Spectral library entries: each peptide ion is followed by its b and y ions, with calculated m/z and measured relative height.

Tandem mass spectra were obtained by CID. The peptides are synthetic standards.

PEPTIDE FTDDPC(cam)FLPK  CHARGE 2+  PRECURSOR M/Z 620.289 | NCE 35
244.166 350 y2
249.123 250 b2
332.678 30 y5²⁺
357.250 140 y3
364.150 80 b3
381.204 50 y6²⁺
479.177 529 b4
496.231 10 y8²⁺
504.318 50 y4
576.230 20 b5
664.349 40 y5
736.261 30 b6
761.401 979 y6
876.428 260 y7
883.329 140 b7
991.455 999 y8
996.413 589 b8
1092.503 90 y9
1093.466 80 b9

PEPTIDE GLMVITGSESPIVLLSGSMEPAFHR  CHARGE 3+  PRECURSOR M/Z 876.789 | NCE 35
302.153 40 b3
312.178 20 y2
401.222 110 b4
487.729 20 y8²⁺
514.306 90 b5
516.240 10 y9²⁺
559.756 10 y10²⁺
615.353 170 b6
616.298 80 y11²⁺
627.336 40 y5
672.375 60 b7
756.379 30 y6
759.407 70 b8
827.443 100 y15²⁺
870.959 30 y16²⁺
888.450 20 b9
935.480 270 y17²⁺
975.482 40 b10
978.996 310 y18²⁺
1007.507 999 y19²⁺
1031.473 30 y9
1058.031 899 y20²⁺
1114.573 509 y21²⁺
1118.505 20 y10
1164.107 70 y22²⁺
1231.589 10 y11
1344.673 20 y12

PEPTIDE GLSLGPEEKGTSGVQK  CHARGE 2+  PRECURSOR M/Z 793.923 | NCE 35
258.145 185 b3
275.171 111 y2
374.240 74 y3
428.250 74 b5
431.261 74 y4
456.245 37 b9²⁺
467.254 37 y9²⁺
484.756 111 b10²⁺
518.293 148 y5
531.775 111 y10²⁺
535.280 111 b11²⁺
578.796 185 b12²⁺
580.301 629 y11²⁺
607.307 74 b13²⁺
608.812 888 y12²⁺
619.341 222 y6
654.346 148 b7
656.841 111 b14²⁺
665.354 740 y13²⁺
676.362 740 y7
708.870 925 y14²⁺
720.870 185 b15²⁺
765.412 370 y15²⁺
783.388 148 b8
804.457 333 y8
911.483 74 b9
933.500 259 y9
968.505 74 b10
1062.543 74 y10
1069.552 148 b11
1156.584 148 b12
1159.595 999 y11
1213.606 37 b13
1216.617 999 y12
1312.674 407 b14
1329.701 111 y13
1416.733 74 y14
1440.733 222 b15

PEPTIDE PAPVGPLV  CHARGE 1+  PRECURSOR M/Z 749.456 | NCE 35
328.223 30 y3
365.218 60 b4
385.245 70 y4
422.240 100 b5
581.366 999 y6
632.377 160 b7
652.403 40 y7

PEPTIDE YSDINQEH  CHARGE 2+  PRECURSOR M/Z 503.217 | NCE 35
156.077 46 y1
251.103 390 b2
285.119 138 y2
366.130 299 b3
378.170 34 y6²⁺
413.178 69 y3
421.686 57 y7²⁺
479.214 299 b4
527.221 712 y4
593.257 57 b5
640.305 241 y5
721.315 34 b6
755.332 999 y6
842.364 287 y7
850.358 23 b7

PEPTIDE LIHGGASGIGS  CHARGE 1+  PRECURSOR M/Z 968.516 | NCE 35
364.234 40 b3
421.256 20 b4
478.277 30 b5
548.267 10 y7
549.314 110 b6
605.289 60 y8
636.346 100 b7
693.368 200 b8
742.348 440 y9
806.452 999 b9
855.432 20 y10
863.473 390 b10

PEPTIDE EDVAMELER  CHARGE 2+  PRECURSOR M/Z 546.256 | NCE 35
175.119 210 y1
245.077 145 b2
304.162 403 y2
344.145 161 b3
374.687 32 y6²⁺
415.182 145 b4
417.246 967 y3
424.221 129 y7²⁺
675.265 64 b6
677.329 999 y5
748.366 838 y6
788.349 64 b7
847.434 177 y7
917.392 48 b8

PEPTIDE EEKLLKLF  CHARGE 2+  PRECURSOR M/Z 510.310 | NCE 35
166.086 375 y1
279.170 250 y2
381.268 125 y6²⁺
407.265 250 y3
427.771 999 b7²⁺
445.789 375 y7²⁺
500.271 250 b4
520.349 125 y4
633.433 125 y5
741.451 125 b6
854.535 375 b7

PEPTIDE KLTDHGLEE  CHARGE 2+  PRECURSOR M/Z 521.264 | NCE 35
242.186 40 b2
277.103 60 y2
326.674 10 b6²⁺
343.234 20 b3
383.216 90 b7²⁺
390.187 20 y3
447.738 999 b8²⁺
457.217 20 y8²⁺
458.261 100 b4
584.267 120 y5
595.320 130 b5
652.341 40 b6
699.294 40 y6
765.425 280 b7
800.342 140 y7
894.468 100 b8
913.426 140 y8

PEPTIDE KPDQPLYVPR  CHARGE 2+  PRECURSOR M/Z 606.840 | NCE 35
226.155 190 b2
272.172 110 y2
324.197 100 y5²⁺
341.182 380 b3
371.240 120 y3
372.724 40 y6²⁺
436.753 10 y7²⁺
469.241 90 b4
534.303 140 y4
542.793 450 y9²⁺
566.293 30 b5
647.388 70 y5
679.377 30 b6
744.440 919 y6
842.441 60 b7
872.499 999 y7
941.509 150 b8
987.526 549 y8
1038.562 20 b9
1084.579 390 y9

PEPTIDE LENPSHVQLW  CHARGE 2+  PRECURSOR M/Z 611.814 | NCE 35
205.097 390 y1
243.134 230 b2
318.181 629 y2
339.664 10 b6²⁺
357.177 150 b3
389.198 40 b7²⁺
433.730 10 y7²⁺
446.240 80 y3
453.227 90 b8²⁺
454.230 30 b4
490.751 160 y8²⁺
509.769 619 b9²⁺
541.262 40 b5
545.308 70 y4
555.272 70 y9²⁺
678.321 120 b6
682.367 40 y5
769.399 20 y6
777.389 190 b7
866.452 430 y7
905.448 989 b8
980.495 490 y8
1018.532 999 b9
1109.537 10 y9

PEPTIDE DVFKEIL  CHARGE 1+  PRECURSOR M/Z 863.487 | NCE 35
362.171 50 b3
490.266 50 b4
502.324 50 y4
619.309 270 b5
649.392 100 y5
732.393 999 b6
748.460 130 y6